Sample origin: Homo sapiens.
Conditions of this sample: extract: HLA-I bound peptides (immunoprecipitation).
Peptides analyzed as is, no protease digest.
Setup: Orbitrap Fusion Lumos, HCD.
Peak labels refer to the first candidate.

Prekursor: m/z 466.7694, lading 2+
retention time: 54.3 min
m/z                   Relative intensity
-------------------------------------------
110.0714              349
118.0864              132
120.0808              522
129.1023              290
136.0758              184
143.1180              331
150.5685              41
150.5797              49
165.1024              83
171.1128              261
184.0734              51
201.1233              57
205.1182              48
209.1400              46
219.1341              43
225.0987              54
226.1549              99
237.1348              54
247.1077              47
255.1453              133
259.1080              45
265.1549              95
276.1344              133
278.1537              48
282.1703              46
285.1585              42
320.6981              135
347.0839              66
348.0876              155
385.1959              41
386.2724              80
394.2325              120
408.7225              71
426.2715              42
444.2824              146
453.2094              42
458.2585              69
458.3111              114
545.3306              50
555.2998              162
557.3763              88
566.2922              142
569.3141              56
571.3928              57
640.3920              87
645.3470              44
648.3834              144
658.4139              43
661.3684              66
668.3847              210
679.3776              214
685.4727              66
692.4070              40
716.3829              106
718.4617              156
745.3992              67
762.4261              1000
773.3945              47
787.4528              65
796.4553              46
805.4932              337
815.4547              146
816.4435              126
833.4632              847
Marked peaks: 118.0864: y1 +V, 265.1549: y2 +F, 648.3834: y5 +NRL, 762.4261: y6 +N, 833.4632: y7 +A, 171.1128: b2 +VA, 285.1585: b3 +N, 555.2998: b5 +NR, 278.1537: b5++, 668.3847: b6 +L, 815.4547: b7 +F, 745.3992: y6-NH3, 816.4435: y7-NH3, 408.7225: y7-NH3++, 143.1180: a2, 640.3920: a6, 787.4528: a7, 458.2585: prec-NH3++, 385.1959: NNR internal, 120.0808: immonium F
Peptide candidates: {"VANNRLFV": "very strong, 99%"}
Modified residues: none
Molecular formula: C42H69N13O11
Explained intensity: 51%
Backbone bonds with an ion: 6 of 7
Precursor neutral mass: 931.524 Da
Order not fixed by the main ion series: N4-R5